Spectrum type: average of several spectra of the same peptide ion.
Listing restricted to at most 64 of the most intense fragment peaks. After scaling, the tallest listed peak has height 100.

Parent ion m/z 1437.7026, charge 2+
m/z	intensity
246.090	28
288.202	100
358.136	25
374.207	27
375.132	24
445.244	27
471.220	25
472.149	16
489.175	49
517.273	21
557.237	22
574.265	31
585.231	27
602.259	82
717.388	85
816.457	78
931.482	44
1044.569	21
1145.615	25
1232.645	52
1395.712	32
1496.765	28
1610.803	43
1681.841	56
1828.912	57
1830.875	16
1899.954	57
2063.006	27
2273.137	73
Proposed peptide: MNENLPLYAFANTYSTLDVSLNDLR (99%)
PTMs: none
Molecular formula: C127H196N32O42S
Explained intensity: 97%
Taxon: Escherichia coli
Order not shown by the fragments: M1-N2, P6-L7, S20-L21, N22-D23, L24-R25
Peak annotations: 246.090 b2 | 288.202 y2 | 358.136 internal-NEN | 374.207 internal-PLY | 375.132 b3 | 445.244 internal-PLYA | 471.220 internal-NENL | 472.149 b4-17 | 489.175 b4 | 517.273 y4 | 574.265 a5 | 585.231 b5-17 | 602.259 b5 | 717.388 y6 | 816.457 y7 | 931.482 y8 | 1044.569 y9 | 1145.615 y10 | 1232.645 y11 | 1395.712 y12 | 1496.765 y13 | 1610.803 y14 | 1681.841 y15 | 1828.912 y16 | 1899.954 y17 | 2063.006 y18 | 2273.137 y20

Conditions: Sampled organism(s): Escherichia coli. Precursors were fragmented using HCD.